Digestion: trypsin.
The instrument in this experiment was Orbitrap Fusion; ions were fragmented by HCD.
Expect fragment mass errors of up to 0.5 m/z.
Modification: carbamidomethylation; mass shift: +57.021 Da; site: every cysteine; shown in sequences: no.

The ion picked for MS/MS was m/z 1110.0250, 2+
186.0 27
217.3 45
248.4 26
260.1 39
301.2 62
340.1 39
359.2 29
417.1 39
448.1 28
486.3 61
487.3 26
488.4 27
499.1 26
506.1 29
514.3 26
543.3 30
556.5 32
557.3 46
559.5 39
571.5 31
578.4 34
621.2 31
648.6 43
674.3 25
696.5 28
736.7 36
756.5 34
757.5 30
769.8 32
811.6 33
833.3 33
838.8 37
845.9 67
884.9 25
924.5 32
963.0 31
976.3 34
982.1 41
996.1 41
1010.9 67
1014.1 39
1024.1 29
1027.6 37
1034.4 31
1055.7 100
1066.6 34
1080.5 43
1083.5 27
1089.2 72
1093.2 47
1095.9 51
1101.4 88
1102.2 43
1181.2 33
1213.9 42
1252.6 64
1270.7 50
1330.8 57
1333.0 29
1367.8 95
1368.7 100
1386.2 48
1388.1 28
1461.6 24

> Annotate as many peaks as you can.
y2 +LK (260.1), y4 +PE (486.3), y5 +A (557.3), y10 (1066.6), y11 +F (1213.9), y12 +G (1270.7), y13 +P (1367.8), y15 2+ +GS (756.5), b4 (359.2), b5 +F (506.1), b14 2+ (674.3), b5-H2O (488.4), precursor-H2O 2+ (1101.4), y4 isotope (487.3), y13 isotope (1368.7)

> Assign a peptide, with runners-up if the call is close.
{"AADTFAMGSPGFGHDLSAPELK": 0.99}